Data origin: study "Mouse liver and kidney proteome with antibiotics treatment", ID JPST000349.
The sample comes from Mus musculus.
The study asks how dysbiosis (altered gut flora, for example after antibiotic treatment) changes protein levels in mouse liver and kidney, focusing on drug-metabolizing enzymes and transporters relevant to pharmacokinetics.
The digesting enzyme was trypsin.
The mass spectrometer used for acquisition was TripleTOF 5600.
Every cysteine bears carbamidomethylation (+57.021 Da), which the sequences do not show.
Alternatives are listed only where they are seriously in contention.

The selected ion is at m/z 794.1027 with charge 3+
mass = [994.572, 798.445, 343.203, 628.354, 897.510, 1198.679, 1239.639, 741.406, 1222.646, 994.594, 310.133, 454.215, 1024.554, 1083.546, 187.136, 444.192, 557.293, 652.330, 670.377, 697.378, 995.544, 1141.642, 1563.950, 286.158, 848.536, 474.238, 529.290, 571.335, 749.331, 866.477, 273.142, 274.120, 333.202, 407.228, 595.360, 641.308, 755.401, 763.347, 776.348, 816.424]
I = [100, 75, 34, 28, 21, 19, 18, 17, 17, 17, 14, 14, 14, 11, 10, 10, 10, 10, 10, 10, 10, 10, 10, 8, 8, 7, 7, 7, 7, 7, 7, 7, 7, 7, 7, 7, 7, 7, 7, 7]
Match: TLITNDGTPLGVGFPVGIAVDPAR
ID confidence: 90%
PTMs: none | Chemical formula: C107H174N28O33 | Monoisotopic mass: 2379.2798 Da | Precursor mass error: +2.7 ppm | Share of listed intensity explained: 50% | Protein: Low-density lipoprotein receptor-related protein 2 (Lrp2, A2ARV4) | Location: 1860-1883 | Order taken from the database: T1-T8, P9-V12, G17-D21, P22-R24
Peaks accounted for: 994.572 -> y10; 798.445 -> y8; 343.203 -> y3; 897.510 -> y9; 1198.679 -> y12; 1239.639 -> b13; 1222.646 -> b13-NH3; 1141.642 -> y11; 641.308 -> b6-NH3; 816.424 -> b8